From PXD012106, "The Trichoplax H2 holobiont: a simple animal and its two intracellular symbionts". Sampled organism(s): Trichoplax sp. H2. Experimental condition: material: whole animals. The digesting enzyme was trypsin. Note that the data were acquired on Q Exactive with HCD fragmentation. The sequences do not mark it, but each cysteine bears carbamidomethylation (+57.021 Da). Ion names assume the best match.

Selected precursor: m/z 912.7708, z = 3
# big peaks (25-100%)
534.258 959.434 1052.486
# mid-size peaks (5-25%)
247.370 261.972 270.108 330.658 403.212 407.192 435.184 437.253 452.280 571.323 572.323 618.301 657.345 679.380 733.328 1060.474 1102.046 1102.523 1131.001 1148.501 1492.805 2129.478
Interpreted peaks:
y3 +PMR: 403.212
y6 +GSA: 618.301
y7 +D: 733.328
y9 +PE: 959.434
y10 +T: 1060.474
y20^2+: 1052.486
y21^2+ +V: 1102.046
b4: 435.184
b5 +V: 534.258
b3-H2O: 270.108
a4: 407.192
internal PGPGK: 437.253
Ranking:
- ATDFVVPGPGKLEMSFTPEDGSAPMR (0.90)
PTMs: none
Formula: C120H186N30O39S2
Precursor mass error: -1.1 ppm
Matched intensity: 66%
Observed mass: 2735.291 Da
Stretches of unproven order: A1-F4, P7-F16, P18-E19, G21-A23, P24-R26